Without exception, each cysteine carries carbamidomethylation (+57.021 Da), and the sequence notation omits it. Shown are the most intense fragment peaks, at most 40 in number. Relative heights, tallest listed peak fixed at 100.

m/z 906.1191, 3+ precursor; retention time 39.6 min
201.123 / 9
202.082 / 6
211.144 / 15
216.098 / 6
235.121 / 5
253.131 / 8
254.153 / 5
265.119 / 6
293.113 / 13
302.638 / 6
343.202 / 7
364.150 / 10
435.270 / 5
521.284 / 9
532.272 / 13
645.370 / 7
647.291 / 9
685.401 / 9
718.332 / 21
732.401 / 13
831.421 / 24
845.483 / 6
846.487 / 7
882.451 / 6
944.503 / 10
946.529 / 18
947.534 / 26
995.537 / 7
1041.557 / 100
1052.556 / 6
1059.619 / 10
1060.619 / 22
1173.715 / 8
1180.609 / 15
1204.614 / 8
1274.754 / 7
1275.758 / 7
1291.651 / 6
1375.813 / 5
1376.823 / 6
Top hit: LSAIVHTCLGQMNSYPLLADEVER
P(correct): 99%
Modified residues: only the fixed ones
Molecular formula: C117H190N32O38S2
Theoretical neutral mass: 2715.3360 Da
Mass error: -0.2 ppm
Share of listed intensity explained: 54%
Cleavages seen: 12 of 23
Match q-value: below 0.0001
Species: Echinococcus multilocularis
Order taken from the database: L1-S2, A3-C8, M12-N13, A19-D20, E21-R24
Ions assigned:
201.123 / 9 b2
202.082 / 6 internal NS
211.144 / 15 internal PL
216.098 / 6 unassigned
235.121 / 5 unassigned
253.131 / 8 unassigned
254.153 / 5 b3-H2O
265.119 / 6 unassigned
293.113 / 13 unassigned
302.638 / 6 unassigned
343.202 / 7 unassigned
364.150 / 10 unassigned
435.270 / 5 unassigned
521.284 / 9 y9++
532.272 / 13 y4
645.370 / 7 unassigned
647.291 / 9 unassigned
685.401 / 9 unassigned
718.332 / 21 y6
732.401 / 13 unassigned
831.421 / 24 y7
845.483 / 6 unassigned
846.487 / 7 unassigned
882.451 / 6 b8
944.503 / 10 y8
946.529 / 18 unassigned
947.534 / 26 unassigned
995.537 / 7 b9
1041.557 / 100 y9
1052.556 / 6 b10
1059.619 / 10 unassigned
1060.619 / 22 unassigned
1173.715 / 8 unassigned
1180.609 / 15 b11
1204.614 / 8 y10
1274.754 / 7 unassigned
1275.758 / 7 unassigned
1291.651 / 6 y11
1375.813 / 5 unassigned
1376.823 / 6 unassigned

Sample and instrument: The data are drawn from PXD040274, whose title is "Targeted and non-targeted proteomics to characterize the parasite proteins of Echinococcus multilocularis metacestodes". Biological source: Echinococcus multilocularis. Recorded for this sample: material: metacestode vesicle tissue; method: nanoLC C18, Q Exactive, data-dependent label-free. The digest was prepared with trypsin. Fragmentation method: HCD.